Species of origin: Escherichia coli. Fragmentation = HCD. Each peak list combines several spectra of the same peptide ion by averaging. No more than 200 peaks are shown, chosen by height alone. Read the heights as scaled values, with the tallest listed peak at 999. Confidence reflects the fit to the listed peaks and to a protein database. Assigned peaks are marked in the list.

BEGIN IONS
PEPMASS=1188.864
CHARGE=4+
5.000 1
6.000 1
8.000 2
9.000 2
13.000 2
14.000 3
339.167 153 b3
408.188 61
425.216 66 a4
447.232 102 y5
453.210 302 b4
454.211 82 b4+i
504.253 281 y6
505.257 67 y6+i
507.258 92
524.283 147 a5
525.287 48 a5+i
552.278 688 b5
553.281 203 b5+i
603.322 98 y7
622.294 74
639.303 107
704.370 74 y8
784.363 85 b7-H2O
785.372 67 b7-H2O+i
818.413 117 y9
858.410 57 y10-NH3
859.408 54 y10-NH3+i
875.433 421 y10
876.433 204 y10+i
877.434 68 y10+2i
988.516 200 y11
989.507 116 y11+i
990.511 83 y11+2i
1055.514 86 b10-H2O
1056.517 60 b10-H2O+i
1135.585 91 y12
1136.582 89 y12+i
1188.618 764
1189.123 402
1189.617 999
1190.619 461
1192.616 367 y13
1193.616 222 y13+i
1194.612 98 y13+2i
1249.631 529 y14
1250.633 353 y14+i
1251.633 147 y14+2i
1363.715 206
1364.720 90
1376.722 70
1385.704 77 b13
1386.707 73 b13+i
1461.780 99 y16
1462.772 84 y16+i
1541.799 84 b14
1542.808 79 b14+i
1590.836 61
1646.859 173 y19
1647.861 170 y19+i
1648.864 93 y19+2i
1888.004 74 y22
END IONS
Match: Q(pyro)VQNVSYGTIVNVRPVQIQGGDDSN(deam)VIGAIGGAVLGGFLGNTVGGGTGR
P(correct): 65%
Other possibilities: Q(pyro)VQNVSYGTIVN(deam)VRPVQIQGGDDSNVIGAIGGAVLGGFLGNTVGGGTGR (20%)
Positional isomers that this scan does not fully resolve.
Protein's organism: Escherichia coli